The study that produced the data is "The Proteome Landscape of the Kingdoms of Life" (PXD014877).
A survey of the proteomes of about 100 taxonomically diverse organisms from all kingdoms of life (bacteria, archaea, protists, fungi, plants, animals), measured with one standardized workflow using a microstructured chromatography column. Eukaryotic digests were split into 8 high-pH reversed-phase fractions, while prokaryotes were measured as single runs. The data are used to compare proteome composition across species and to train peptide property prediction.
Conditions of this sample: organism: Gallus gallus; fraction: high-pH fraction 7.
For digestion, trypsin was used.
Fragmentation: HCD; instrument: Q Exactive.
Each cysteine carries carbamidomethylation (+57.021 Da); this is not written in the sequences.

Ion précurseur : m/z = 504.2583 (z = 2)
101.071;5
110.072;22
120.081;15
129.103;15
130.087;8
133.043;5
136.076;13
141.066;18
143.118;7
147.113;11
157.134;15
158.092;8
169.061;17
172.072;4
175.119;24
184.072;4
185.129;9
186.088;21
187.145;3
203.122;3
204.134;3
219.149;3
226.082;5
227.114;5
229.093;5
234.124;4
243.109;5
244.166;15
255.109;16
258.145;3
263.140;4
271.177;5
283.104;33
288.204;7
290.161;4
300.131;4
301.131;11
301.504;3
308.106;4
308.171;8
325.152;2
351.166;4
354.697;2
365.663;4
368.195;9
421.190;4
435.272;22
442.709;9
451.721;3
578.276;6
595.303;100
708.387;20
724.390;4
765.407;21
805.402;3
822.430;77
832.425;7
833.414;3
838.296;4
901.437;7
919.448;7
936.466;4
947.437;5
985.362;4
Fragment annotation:
- y_1+, 175.119
- y_2+, 288.204
- y_3+, 435.272
- y_4+, 595.303
- y_5+, 708.387
- y_5++, 354.697
- y_6+, 765.407
- y_7+, 822.430
- y_8+, 936.466
- b_2+, 186.088
- b_3+, 243.109
- b_4+, 300.131
- y_2-NH3+, 271.177
- y_4-NH3+, 578.276
- y_7-NH3+, 805.402
- y_8-NH3+, 919.448
- b_2-NH3+, 169.061
- b_3-NH3+, 226.082
- b_4-NH3+, 283.104
- a_2+, 158.092
- int NG, 172.072
- int NGG, 229.093
- int CF, 308.106
- int ICF, 421.190
- imm(F), 120.081
- imm(C(cam)), 133.043
Call: ANGGICFLR
Est. probability: 99%
Not ruled out: none
Modified residues: only the fixed ones
Formula: C43H70N14O12S
Calculated monoisotopic mass: 1006.5018 Da
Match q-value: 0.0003
Neutral mass: 1006.502 Da
Order taken from the database: none